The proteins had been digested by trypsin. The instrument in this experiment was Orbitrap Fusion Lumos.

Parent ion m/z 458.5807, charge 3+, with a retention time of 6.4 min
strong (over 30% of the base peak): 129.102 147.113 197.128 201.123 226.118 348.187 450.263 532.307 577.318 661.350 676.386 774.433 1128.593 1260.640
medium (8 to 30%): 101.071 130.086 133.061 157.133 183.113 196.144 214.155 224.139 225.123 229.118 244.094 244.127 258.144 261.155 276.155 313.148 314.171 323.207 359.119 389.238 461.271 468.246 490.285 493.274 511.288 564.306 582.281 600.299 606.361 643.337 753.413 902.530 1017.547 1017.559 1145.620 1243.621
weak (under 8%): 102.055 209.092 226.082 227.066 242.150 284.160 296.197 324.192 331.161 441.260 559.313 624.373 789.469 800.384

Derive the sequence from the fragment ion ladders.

For the precursor at m/z 458.5807 in charge state 3+, the neutral mass is 1372.720 Da.

y ladder as read from the C-terminus, with water plus a proton (19.018) as the base:
y1 147.113: +128.095 = K
y2 261.155: +114.042 = N
y3 348.187: +87.032 = S
y4 461.271: +113.084 = L/I
y5 532.307: +71.036 = A
y6 661.350: +129.043 = E
y7 774.433: +113.083 = L/I
y8 902.530: +128.097 = K
y9 1017.559: +115.029 = D
y10 1145.620: +128.061 = Q
y11 1260.640: +115.020 = D
Interval from the last y ion to the full peptide (MH+): 113.09 = L/I

We read the b series from the N-terminus, starting from a proton (1.007):
b2 229.118: +228.111 = a gap, perhaps D + L/I, or E + V, or M + P
b ion 600.299: +371.181 = residues left unassigned

LDQDKIEALSNK matches; calculated mass 1372.720 Da. Telling L from I takes more than these masses.

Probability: 99%
Identified fragments: 147.113 (y1), 261.155 (y2), 348.187 (y3), 461.271 (y4), 532.307 (y5), 661.350 (y6), 774.433 (y7), 902.530 (y8), 1017.559 (y9), 1145.620 (y10), 1260.640 (y11), 229.118 (b2), 600.299 (b5), 129.102 (y1-H2O), 130.086 (y1-NH3), 244.127 (y2-NH3), 331.161 (y3-NH3), 258.144 (y5-NH3(2+)), 643.337 (y6-H2O), 1128.593 (y10-NH3), 564.306 (y10-H2O(2+)), 1243.621 (y11-NH3), 582.281 (b5-H2O), 201.123 (a2), 244.094 (internal DQ), 314.171 (internal IEA), 359.119 (internal DQD), 101.071 (immonium Q), 102.055 (immonium E)